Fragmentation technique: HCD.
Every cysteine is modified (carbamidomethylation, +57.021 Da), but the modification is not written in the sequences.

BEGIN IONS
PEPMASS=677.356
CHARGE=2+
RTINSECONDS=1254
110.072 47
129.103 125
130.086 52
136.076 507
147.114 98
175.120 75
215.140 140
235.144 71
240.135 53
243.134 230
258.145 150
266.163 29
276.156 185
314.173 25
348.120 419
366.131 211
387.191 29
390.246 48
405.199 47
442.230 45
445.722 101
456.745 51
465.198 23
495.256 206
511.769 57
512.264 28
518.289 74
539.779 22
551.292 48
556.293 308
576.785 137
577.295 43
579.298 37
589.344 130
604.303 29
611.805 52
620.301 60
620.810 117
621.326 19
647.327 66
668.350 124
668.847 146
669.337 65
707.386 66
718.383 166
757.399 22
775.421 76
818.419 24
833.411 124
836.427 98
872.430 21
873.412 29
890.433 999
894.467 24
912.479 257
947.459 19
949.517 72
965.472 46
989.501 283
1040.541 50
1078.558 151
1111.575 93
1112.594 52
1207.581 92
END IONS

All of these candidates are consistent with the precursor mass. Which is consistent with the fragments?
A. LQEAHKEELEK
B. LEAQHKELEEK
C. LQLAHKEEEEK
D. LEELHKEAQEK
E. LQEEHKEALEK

Answer: B
Count the b and y ions that match: 17 for A, 22 for B, 9 for C, 10 for D and 8 for E.

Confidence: 0.99
Ions assigned: 110.072 = immonium H, 129.103 = y1-H2O+, 130.086 = y1-NH3+, 147.114 = y1+, 215.140 = a2+, 243.134 = b2+, 258.145 = y2-H2O+, 266.163 = internal-HK, 276.156 = y2+, 314.173 = b3+, 387.191 = y3-H2O+, 405.199 = y3+, 442.230 = b4+, 456.745 = y7++, 511.769 = y8-H2O++, 512.264 = y8-NH3++, 518.289 = y4+, 539.779 = b9++, 551.292 = a5+, 556.293 = y9++, 579.298 = b5+, 604.303 = b10++, 611.805 = y10-H2O++, 620.810 = y10++, 647.327 = y5+, 668.350 = parent-H2O++, 668.847 = parent-NH3++, 707.386 = b6+, 775.421 = y6+, 818.419 = b7-H2O+, 836.427 = b7+, 894.467 = y7-H2O+, 912.479 = y7+, 949.517 = b8+, 1040.541 = y8+, 1078.558 = b9+, 1111.575 = y9+